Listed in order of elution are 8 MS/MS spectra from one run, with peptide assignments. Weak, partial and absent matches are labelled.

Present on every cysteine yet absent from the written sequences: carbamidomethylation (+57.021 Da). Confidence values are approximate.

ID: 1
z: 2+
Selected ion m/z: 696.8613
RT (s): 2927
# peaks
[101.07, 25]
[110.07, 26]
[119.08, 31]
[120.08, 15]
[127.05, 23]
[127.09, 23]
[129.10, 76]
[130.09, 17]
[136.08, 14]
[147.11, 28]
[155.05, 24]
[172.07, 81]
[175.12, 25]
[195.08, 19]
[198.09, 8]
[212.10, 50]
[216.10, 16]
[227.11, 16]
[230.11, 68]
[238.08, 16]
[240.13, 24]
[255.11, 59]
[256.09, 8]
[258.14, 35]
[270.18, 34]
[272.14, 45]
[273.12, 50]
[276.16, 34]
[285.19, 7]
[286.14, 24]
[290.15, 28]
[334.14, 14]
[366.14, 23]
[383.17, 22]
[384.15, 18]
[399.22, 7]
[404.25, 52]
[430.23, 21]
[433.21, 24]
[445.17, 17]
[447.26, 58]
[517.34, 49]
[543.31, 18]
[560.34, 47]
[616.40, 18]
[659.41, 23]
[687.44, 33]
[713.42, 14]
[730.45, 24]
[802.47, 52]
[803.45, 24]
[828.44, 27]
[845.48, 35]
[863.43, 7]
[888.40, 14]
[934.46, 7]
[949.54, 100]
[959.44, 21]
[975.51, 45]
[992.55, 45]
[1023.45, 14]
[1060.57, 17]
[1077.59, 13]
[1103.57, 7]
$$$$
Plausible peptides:
  GNTQFDAVIK[Carbamyl]EK (90%)
Fragment ions:
Imm-Q 101.07
Imm-F 120.08
y1-H2O+ 129.10
y1-NH3+ 130.09
y1+ 147.11
b2-NH3+ 155.05
b2+ 172.07
NT-H2O internal 198.09
TQ-H2O internal 212.10
NT internal 216.10
TQ internal 230.11
b3-H2O+ 255.11
b3-NH3+ 256.09
y2-H2O+ 258.14
b3+ 273.12
y2+ 276.16
IK[Carbamyl] internal 285.19
DAV internal 286.14
FDA internal 334.14
b4-H2O+ 383.17
b4-NH3+ 384.15
DAVI internal 399.22
y3-NH3+ 430.23
FDAV internal 433.21
y3+ 447.26
y4-NH3+ 543.31
y4+ 560.34
y5+ 659.41
y6-NH3+ 713.42
y6+ 730.45
y7-NH3+ 828.44
y7+ 845.48
y8-NH3+ 975.51
y8+ 992.55
y9-NH3+ 1103.57

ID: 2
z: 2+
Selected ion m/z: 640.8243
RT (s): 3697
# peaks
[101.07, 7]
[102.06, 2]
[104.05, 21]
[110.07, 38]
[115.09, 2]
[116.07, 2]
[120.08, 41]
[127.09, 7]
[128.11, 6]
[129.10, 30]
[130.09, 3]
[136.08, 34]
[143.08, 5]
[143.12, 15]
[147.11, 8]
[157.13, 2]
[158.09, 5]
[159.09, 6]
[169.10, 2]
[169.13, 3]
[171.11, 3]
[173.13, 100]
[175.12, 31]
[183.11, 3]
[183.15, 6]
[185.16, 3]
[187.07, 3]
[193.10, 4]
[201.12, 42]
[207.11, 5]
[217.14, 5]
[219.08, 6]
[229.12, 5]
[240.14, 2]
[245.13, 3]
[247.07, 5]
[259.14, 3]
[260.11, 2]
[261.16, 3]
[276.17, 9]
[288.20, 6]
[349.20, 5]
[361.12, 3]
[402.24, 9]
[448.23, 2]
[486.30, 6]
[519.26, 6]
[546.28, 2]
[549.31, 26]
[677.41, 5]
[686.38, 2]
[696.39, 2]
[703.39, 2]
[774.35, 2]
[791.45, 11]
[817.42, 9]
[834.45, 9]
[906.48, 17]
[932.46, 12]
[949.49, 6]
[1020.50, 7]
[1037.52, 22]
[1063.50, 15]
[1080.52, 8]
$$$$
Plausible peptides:
  SIMDNK[Carbamyl]FNIR (80%)
  something else (20%)
Fragment ions:
Imm-M 104.05
Imm-F 120.08
y1-NH3+ 158.09
a2+ 173.13
y1+ 175.12
b2-H2O+ 183.11
b2+ 201.12
IM-CO internal 217.14
MD-CO internal 219.08
IM internal 245.13
MD internal 247.07
y2+ 288.20
MDN internal 361.12
y3+ 402.24
y4+ 549.31
y5-NH3+ 703.39
y6-NH3+ 817.42
y6+ 834.45
y7-NH3+ 932.46
y7+ 949.49
y8-NH3+ 1063.50
y8+ 1080.52

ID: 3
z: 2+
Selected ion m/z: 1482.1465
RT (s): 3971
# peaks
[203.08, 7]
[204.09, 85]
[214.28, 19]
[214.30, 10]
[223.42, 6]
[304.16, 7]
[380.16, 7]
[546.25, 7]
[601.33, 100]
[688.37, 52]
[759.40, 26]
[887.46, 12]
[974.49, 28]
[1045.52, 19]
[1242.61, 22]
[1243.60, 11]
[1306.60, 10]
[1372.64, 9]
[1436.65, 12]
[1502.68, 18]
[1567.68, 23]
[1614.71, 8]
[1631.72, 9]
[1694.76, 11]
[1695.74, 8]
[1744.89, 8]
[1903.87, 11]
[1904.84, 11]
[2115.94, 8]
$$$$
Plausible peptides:
  AMEAGGQTTFCLQMEN[Deamidated]M[Oxidation]ASQASPSIER with an M+1 precursor (75%)
  AMEAGGQTTFCLQMENM[Oxidation]ASQASPSIER with an M+2 precursor (10%)
  something else (15%)
Fragment ions for the leading candidate:
b2+ 203.08
y2+ 304.16
y5+ 601.33
y6+ 688.37
y7+ 759.40
y8+ 887.46
y9+ 974.49
y10+ 1045.52
y12-CH4SO+ 1243.60
y13-CH4SO+ 1372.64
y13+ 1436.65
y14+ 1567.68
y15+ 1695.74
y17-CH4SO+ 1904.84
y18+ 2115.94

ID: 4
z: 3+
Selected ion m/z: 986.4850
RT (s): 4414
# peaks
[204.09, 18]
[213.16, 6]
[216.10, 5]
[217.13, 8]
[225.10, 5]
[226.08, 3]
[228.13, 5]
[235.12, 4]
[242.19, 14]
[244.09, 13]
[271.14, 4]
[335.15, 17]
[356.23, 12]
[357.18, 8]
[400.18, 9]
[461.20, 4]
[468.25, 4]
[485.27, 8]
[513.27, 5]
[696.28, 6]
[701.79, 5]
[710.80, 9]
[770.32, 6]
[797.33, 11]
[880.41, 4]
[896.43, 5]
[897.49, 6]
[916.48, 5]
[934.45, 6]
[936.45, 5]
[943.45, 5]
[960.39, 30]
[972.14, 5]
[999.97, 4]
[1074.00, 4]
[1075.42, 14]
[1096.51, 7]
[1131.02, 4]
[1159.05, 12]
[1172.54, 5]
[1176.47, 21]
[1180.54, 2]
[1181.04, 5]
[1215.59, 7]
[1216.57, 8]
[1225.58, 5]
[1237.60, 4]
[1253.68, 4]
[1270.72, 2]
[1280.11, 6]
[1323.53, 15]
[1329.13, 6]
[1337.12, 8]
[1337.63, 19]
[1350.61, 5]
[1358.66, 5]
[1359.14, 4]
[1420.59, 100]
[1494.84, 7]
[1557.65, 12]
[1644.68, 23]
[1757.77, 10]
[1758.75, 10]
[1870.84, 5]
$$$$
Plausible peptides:
  IKNELGNFKLISYPYTDYTTMECR with an M+1 precursor (90%)
Fragment ions:
b2+ 242.19
y2+ 335.15
b3+ 356.23
NEL internal 357.18
b4-NH3+ 468.25
b4+ 485.27
y5+ 696.28
y6+ 797.33
b8+ 916.48
y7+ 960.39
y8+ 1075.42
y9+ 1176.47

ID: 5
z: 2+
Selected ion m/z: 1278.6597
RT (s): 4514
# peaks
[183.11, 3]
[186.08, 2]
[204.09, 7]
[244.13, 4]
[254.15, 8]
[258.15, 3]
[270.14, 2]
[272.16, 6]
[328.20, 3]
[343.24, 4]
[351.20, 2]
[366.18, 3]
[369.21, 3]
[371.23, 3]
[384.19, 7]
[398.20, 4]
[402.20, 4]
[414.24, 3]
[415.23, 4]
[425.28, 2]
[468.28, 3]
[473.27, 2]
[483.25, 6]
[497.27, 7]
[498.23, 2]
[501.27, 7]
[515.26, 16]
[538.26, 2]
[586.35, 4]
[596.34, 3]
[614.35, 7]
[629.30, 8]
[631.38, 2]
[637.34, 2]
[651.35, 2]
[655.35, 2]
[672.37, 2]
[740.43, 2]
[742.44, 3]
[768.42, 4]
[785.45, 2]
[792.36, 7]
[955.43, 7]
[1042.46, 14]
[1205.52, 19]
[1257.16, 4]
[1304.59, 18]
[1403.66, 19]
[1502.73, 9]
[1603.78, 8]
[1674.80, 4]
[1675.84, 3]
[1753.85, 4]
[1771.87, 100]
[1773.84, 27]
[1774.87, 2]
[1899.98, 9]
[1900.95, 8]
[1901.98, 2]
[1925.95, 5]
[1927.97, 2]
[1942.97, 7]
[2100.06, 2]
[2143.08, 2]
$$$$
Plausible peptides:
  ISAVSGVK[Carbamyl]PATVVVYSYYNPNER (90%)
Fragment ions:
b2-H2O+ 183.11
VSG internal 244.13
b3-H2O+ 254.15
SAV internal 258.15
PAT internal 270.14
b3+ 272.16
GVK[Carbamyl] internal 328.20
a4+ 343.24
PATV internal 369.21
b4+ 371.23
SGVK[Carbamyl] internal 415.23
PATVV internal 468.28
b6-H2O+ 497.27
y4-NH3+ 498.23
y4+ 515.26
a7+ 586.35
b7-H2O+ 596.34
b7+ 614.35
y5+ 629.30
b8-NH3+ 768.42
b8+ 785.45
y6+ 792.36
y7+ 955.43
y8+ 1042.46
y9+ 1205.52
y10+ 1304.59
y11+ 1403.66
y12+ 1502.73
y13+ 1603.78
y14+ 1674.80
y15-H2O+ 1753.85
y15+ 1771.87
y16-NH3+ 1925.95
y16+ 1942.97

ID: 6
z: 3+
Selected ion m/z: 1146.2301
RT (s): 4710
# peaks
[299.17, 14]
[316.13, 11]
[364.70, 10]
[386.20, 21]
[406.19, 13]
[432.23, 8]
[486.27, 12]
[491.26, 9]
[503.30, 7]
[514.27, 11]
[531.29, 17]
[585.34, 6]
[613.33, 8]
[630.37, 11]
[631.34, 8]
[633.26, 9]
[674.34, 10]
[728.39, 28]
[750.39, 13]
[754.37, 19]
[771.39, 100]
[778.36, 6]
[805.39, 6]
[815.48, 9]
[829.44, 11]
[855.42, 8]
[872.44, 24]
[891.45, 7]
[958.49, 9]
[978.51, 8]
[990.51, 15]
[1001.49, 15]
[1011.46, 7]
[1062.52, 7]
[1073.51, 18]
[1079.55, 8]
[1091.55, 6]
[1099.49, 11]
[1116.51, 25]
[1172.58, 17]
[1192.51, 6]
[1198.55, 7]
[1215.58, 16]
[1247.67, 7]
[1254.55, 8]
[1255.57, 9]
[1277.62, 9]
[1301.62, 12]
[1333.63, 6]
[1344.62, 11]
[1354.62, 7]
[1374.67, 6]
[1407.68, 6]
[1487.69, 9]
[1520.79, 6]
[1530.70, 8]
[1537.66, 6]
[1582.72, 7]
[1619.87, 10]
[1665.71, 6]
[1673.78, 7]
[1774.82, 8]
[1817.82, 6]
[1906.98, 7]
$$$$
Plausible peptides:
  VGFNLVGKPTSFCLVTGEWEVDETPPK[Carbamyl]CAR (90%)
Fragment ions:
EW internal 316.13
y6++ 386.20
y3+ 406.19
GFNL internal 432.23
a5+ 503.30
b5-NH3+ 514.27
b5+ 531.29
b6-NH3+ 613.33
b6+ 630.37
y5+ 674.34
y6-NH3+ 754.37
y6+ 771.39
b8+ 815.48
y7-NH3+ 855.42
y7+ 872.44
y8+ 1001.49
y9-NH3+ 1099.49
y9+ 1116.51
y10-NH3+ 1198.55
y10+ 1215.58
b12+ 1247.67
b24++ 1333.63
y11+ 1344.62
b14+ 1520.79
y12+ 1530.70
b15+ 1619.87
y15+ 1817.82
b18+ 1906.98

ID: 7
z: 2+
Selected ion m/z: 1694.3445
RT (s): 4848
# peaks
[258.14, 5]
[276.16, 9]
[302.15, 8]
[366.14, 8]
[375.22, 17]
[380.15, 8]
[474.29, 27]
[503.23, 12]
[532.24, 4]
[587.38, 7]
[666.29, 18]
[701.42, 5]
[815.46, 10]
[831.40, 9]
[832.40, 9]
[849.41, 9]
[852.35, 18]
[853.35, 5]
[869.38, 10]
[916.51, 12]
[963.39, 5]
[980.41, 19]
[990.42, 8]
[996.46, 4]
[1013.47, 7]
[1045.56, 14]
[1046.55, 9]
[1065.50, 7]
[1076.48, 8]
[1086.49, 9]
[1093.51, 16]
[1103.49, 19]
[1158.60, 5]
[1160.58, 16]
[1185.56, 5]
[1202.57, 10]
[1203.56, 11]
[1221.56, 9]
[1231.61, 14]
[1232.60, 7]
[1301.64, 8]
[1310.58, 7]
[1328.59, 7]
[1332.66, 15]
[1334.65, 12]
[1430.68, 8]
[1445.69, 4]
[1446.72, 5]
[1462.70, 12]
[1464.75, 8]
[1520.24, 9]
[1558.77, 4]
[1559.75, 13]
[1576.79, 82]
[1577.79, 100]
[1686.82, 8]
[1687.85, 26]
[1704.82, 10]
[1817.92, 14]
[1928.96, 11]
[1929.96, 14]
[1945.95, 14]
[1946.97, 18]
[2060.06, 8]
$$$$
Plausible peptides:
  VFTPGFSNYGEQIQ[Deamidated]LQPFTADETNNIVVEK with an M+1 precursor (45%)
  VFTPGFSNYGEQIQLQPFTADETNNIVVEK with an M+2 precursor (35%)
  VFTPGFSNYGEQ[Deamidated]IQLQPFTADETNNIVVEK with an M+1 precursor (5%)
Fragment ions for the leading candidate:
y2-H2O+ 258.14
y2+ 276.16
PGF internal 302.15
y3+ 375.22
y4+ 474.29
PGFSN internal 503.23
y5+ 587.38
PGFSNY internal 666.29
y6+ 701.42
y7+ 815.46
b8-H2O+ 832.40
y8+ 916.51
b9-NH3+ 996.46
b9+ 1013.47
y9+ 1045.56
y10+ 1160.58
y11+ 1231.61
b12-NH3+ 1310.58
y12+ 1332.66
y13-NH3+ 1462.70
y27++ 1520.24
y14-H2O+ 1558.77
y14-NH3+ 1559.75
y14+ 1576.79
y14+ isotope 1577.79
y15-H2O+ 1686.82
y15-NH3+ 1687.85
y15+ 1704.82
y16+ 1817.92
y17-H2O+ 1928.96
y17-NH3+ 1929.96
y17+ 1946.97
y18+ 2060.06

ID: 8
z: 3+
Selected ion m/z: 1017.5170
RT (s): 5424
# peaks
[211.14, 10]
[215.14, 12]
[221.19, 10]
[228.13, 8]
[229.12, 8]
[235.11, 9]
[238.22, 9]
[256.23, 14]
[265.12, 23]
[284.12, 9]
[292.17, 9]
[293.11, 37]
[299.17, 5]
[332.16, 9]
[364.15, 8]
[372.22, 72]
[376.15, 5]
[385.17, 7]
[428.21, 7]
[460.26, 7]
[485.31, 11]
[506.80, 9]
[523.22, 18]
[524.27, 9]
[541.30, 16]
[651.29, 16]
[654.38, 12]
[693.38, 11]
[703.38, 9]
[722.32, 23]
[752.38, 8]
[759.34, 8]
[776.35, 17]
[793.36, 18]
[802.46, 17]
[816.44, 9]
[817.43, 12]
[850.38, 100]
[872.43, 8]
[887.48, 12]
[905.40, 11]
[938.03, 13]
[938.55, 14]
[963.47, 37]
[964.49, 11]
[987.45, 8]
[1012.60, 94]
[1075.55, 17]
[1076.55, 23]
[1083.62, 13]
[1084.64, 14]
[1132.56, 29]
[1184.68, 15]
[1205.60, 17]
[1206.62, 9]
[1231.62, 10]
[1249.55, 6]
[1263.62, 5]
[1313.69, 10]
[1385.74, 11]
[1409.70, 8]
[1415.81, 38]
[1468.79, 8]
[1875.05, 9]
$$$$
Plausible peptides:
  ANLELIYGNVEN[Deamidated]IDLFVGGMAETTLPGAK (45%)
  ANLELIYGN[Deamidated]VENIDLFVGGMAETTLPGAK (45%)
  something else (10%)
Fragment ions for the leading candidate:
b3+ 299.17
y4+ 372.22
b4+ 428.21
y5+ 485.31
b5-NH3+ 524.27
b5+ 541.30
b6+ 654.38
y8+ 816.44
b7+ 817.43
y9+ 887.48
y11+ 1075.55
y11+ isotope 1076.55
y12+ 1132.56
y13+ 1231.62

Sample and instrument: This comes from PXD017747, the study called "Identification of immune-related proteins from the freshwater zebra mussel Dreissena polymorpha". Source organism: Dreissena polymorpha. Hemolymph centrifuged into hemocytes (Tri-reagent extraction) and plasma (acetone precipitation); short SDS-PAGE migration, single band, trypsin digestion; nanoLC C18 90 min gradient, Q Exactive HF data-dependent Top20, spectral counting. Proteins were digested with trypsin. Data were collected on Q Exactive HF.